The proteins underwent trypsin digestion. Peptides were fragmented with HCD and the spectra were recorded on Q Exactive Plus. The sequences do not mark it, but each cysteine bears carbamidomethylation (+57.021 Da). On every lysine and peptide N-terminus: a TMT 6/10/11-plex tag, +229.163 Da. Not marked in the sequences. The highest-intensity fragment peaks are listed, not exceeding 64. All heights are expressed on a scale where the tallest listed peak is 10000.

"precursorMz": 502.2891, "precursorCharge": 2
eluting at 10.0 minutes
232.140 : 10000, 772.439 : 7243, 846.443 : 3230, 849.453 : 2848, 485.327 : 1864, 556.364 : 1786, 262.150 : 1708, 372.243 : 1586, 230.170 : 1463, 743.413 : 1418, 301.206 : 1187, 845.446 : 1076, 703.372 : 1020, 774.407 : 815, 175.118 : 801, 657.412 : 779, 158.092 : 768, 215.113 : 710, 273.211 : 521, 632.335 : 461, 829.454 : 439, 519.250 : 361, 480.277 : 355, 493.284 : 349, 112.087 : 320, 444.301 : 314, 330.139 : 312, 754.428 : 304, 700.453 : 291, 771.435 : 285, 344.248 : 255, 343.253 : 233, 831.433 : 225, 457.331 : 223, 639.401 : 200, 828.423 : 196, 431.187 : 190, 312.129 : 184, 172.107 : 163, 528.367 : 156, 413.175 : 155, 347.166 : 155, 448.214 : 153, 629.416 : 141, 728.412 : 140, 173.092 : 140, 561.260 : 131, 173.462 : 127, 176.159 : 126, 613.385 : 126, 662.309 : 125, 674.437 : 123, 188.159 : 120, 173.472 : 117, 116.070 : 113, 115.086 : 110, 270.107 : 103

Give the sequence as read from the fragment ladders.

Precursor at m/z 502.2891 and 2+, hence neutral mass 1002.564 Da.

y-ion series, C-terminus onward, starting at 19.018 (water plus a proton):
y1 175.118: +156.100 = R
y2 232.140: +57.022 = G
y3 347.166: +115.026 = D
y4 448.214: +101.048 = T
y5 519.250: +71.036 = A
y6 632.335: +113.085 = L/I
y7 703.372: +71.037 = A
Whole peptide (MH+) minus the last y ion: 300.20 = A with the terminal +229.16

The b ions, taken from the N-terminus, build up from a proton (1.007):
b1 301.206: +300.199 = A with the terminal +229.16
b2 372.243: +71.037 = A
b3 485.327: +113.084 = L/I
b4 556.364: +71.037 = A
b5 657.412: +101.048 = T
b6 772.439: +115.027 = D
b7 829.454: +57.015 = G
From the end of the b ladder to the whole peptide (MH+, less water): 156.11 = R

Answer: the peptide is AALATDGR, with calculated mass 1002.566 Da. The ladders do not distinguish L from I.

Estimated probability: 0.99
Assignments: y1 at 175.118, y2 at 232.140, y3 at 347.166, y4 at 448.214, y5 at 519.250, y6 at 632.335, y7 at 703.372, b1 at 301.206, b2 at 372.243, b3 at 485.327, b4 at 556.364, b5 at 657.412, b6 at 772.439, b7 at 829.454, y1-17 at 158.092, y2-17 at 215.113, y3-17 at 330.139, y4-17 at 431.187, b5-18 at 639.401, b6-18 at 754.428, a1 at 273.211, a2 at 344.248, a3 at 457.331, a4 at 528.367, a5 at 629.416, parent-18^2 at 493.284, AT internal at 173.092, imm. R-17 at 112.087, cleaved tag at 230.170